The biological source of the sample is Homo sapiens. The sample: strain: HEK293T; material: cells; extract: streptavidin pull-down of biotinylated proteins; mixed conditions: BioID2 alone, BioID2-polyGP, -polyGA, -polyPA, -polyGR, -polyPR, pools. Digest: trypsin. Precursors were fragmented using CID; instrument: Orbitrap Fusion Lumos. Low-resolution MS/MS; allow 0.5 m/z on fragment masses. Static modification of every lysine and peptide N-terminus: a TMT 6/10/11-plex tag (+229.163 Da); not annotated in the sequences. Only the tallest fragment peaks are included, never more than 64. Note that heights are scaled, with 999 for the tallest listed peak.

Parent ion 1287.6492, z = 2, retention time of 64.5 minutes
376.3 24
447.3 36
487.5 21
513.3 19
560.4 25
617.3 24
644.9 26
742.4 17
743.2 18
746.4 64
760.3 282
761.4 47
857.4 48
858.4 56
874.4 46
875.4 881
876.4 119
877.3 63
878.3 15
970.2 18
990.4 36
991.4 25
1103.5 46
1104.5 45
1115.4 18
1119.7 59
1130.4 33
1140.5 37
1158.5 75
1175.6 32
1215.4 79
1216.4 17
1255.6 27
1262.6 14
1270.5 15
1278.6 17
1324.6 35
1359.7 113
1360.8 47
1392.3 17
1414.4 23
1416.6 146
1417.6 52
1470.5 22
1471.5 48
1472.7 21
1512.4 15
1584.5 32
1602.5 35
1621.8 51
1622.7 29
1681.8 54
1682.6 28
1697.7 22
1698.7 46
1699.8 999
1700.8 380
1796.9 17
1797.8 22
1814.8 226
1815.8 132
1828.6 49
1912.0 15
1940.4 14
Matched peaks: y1 376.3, y2 447.3, y3 560.4, y5 746.4, y6 877.3, y7 990.4, y9 1175.6, y10 1262.6, y11 1359.7, y12 1416.6, y14 1699.8, y15 1814.8, b5 760.3, b6 875.4, b9 1215.4, b13 1584.5, b14 1697.7, b15 1828.6, y14-18 1681.8, y15-18 1796.9, y15-17 1797.8, b3-18 513.3, b5-17 743.2, b6-18 857.4, b8-18 1140.5, a4 617.3, a8 1130.4, b5 M+1 761.4, b6 M+1 876.4, y6 M+1 878.3, y7 M+1 991.4, b9 M+1 1216.4, y11 M+1 1360.8, y12 M+1 1417.6, y14-18 M+1 1682.6, y14 M+1 1700.8, y15 M+1 1815.8
Candidate sequences:
* EATNDDPWGPSGQLMGEIAK | high
Modified residues: only the fixed ones; Precursor mass error: +0.0 ppm; Matched intensity: 83%; Bond coverage: 12 of 19; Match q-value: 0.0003; Taxon: Homo sapiens; Precursor neutral mass: 2573.284 Da